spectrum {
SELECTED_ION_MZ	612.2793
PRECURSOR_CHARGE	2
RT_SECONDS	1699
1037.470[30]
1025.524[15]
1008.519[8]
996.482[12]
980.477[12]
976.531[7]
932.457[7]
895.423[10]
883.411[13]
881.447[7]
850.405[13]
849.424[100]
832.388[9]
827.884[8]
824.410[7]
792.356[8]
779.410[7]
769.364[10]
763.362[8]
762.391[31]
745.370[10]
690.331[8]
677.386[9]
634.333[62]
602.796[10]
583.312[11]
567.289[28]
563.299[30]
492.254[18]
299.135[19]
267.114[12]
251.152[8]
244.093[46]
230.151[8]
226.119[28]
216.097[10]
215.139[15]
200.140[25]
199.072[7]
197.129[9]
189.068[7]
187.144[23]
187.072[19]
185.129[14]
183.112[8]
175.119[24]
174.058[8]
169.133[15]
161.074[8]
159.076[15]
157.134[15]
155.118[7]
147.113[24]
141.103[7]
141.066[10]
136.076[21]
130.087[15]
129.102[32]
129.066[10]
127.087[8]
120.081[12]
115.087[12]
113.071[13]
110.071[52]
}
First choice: GEGMSQAATICR 0.99
Elemental formula: C47H82N16O18S2 | Mass error: +0.5 ppm | Bonds covered: 8 of 11 | Protein match: Fumarylacetoacetase (Fah, P35505) | Measured neutral mass: 1222.544 Da
Assigned peaks: [(175.119, "y1"), (492.254, "y4"), (563.299, "y5"), (634.333, "y6"), (762.391, "y7"), (849.424, "y8"), (187.072, "b2"), (244.093, "b3"), (745.370, "y7-NH3"), (832.388, "y8-NH3"), (159.076, "a2"), (216.097, "a3")]

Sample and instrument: Organisms in this study: Homo sapiens and Mus musculus. Sample details: strain: C57BL/6; material: cerebellum; genotype: wild type; extract: whole tissue lysate (8 M urea); method: Orbitrap Exploris 480. The enzyme used for digestion was trypsin. Dissociation method: HCD.